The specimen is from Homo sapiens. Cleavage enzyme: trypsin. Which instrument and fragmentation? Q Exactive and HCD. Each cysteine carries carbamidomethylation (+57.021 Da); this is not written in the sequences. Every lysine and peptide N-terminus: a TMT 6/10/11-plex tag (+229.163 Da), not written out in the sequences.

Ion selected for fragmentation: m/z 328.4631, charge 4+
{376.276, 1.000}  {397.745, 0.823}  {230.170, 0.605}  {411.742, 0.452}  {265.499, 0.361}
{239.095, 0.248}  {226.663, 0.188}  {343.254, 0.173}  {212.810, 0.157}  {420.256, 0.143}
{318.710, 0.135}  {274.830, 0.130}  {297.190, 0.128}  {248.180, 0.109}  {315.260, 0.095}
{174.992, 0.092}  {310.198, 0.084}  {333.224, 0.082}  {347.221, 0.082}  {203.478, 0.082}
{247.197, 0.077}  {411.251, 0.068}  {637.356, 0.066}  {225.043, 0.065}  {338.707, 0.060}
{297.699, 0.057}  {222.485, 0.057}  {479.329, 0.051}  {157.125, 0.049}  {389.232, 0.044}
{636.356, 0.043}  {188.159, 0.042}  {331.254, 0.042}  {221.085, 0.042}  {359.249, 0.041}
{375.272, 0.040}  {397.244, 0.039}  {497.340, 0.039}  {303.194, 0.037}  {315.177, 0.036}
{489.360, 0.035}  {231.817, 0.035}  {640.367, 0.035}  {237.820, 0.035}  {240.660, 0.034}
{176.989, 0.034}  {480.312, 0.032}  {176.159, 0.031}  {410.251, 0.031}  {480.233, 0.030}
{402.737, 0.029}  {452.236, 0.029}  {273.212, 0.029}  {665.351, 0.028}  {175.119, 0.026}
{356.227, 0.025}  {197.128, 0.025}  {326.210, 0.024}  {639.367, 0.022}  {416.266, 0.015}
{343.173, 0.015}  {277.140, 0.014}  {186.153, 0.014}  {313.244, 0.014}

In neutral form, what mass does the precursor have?
1309.823 Da, which is the difference m/z − 1.00728 multiplied by 4.

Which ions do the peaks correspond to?
376.276 (y1) | 489.360 (y2) | 416.266 (y5^2+) | 343.254 (b1) | 480.312 (b2) | 240.660 (b2^2+) | 318.710 (b3^2+) | 212.810 (b3^3+) | 347.221 (b4^2+) | 231.817 (b4^3+) | 411.742 (b5^2+) | 274.830 (b5^3+) | 359.249 (y1-NH3) | 310.198 (b3-NH3^2+) | 338.707 (b4-NH3^2+) | 402.737 (b5-H2O^2+) | 315.260 (a1) | 343.173 (int RGE) | 480.233 (int HRGE) | 230.170 (tag ion)

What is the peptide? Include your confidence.
LHRGEIK
How sure: 99%